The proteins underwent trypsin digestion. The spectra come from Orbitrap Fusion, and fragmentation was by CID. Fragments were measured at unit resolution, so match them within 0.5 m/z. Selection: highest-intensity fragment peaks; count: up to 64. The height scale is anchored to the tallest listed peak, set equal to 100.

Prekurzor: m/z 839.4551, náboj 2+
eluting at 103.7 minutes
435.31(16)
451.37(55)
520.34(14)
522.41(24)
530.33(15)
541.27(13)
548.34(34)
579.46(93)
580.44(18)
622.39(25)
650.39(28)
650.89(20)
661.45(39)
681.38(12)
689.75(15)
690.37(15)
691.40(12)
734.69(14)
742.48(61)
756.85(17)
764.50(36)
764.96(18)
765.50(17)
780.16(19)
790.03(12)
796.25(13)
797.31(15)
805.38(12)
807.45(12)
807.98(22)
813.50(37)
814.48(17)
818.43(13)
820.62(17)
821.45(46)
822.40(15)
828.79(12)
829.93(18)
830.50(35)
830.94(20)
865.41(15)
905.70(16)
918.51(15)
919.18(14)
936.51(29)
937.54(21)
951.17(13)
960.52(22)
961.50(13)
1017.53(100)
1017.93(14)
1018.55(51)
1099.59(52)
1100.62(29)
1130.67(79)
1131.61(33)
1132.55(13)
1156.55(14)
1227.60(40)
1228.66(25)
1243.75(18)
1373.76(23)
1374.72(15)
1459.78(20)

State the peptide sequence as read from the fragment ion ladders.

The neutral mass calculated from the precursor m/z 839.4551 and charge 2+ is 1676.896 Da.

The y ions, taken from the C-terminus, build up from water plus a proton (19.018):
y1 451.37: +432.35 = K(+304.21)
y2 522.41: +71.04 = A
y3 579.46: +57.05 = G
y4 742.48: +163.02 = Y
y5 813.50: +71.02 = A
y6 960.52: +147.02 = a mass that would fit F, or M(+15.99)
y7 1017.53: +57.01 = G
y8 1130.67: +113.14 = L/I
y9 1243.75: +113.08 = L/I
MH+ - last y ion: 434.15 = a gap, not read here

In the b series, reading runs from the N-terminus and begins at a proton (1.007):
b ion 435.31: +434.30 = a gap, not read here
b ion 548.34: +113.03 = L/I
b ion 661.45: +113.11 = L/I
b ion 865.41: +203.96 = a gap, perhaps C + T, or F + G, or G + M(+15.99)
b ion 936.51: +71.10 = A
b ion 1099.59: +163.08 = Y
b ion 1156.55: +56.96 = G
b ion 1227.60: +71.05 = A
MH+ minus water minus the last b ion: 432.29 = K(+304.21)

Together the steps give <gap 434.30>LLG<gap 147.02>AYGAK[+304.2054], with each open stretch written as its mass. Mass does not tell L from I, so L stands for either.

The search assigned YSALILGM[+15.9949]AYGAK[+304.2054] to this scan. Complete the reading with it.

434.30 Da is YSAL, whose residues add up to 434.217.
147.02 Da is M[+15.9949], whose residues add up to 147.035.
Total: 1676.911 Da calculated, 1676.896 Da from the precursor.

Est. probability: 99%
Fragment ions:
451.37,y1+
522.41,y2+
579.46,y3+
742.48,y4+
813.50,y5+
960.52,y6+
1017.53,y7+
1130.67,y8+
1243.75,y9+
622.39,y9++
435.31,b4+
548.34,b5+
661.45,b6+
865.41,b8+
936.51,b9+
1099.59,b10+
1156.55,b11+
1227.60,b12+
530.33,b5-H2O+
918.51,b9-H2O+
520.34,a5+
830.50,prec-H2O++
580.44,y3+ isotope
814.48,y5+ isotope
937.54,b9+ isotope
961.50,y6+ isotope
1100.62,b10+ isotope
1131.61,y8+ isotope
1228.66,b12+ isotope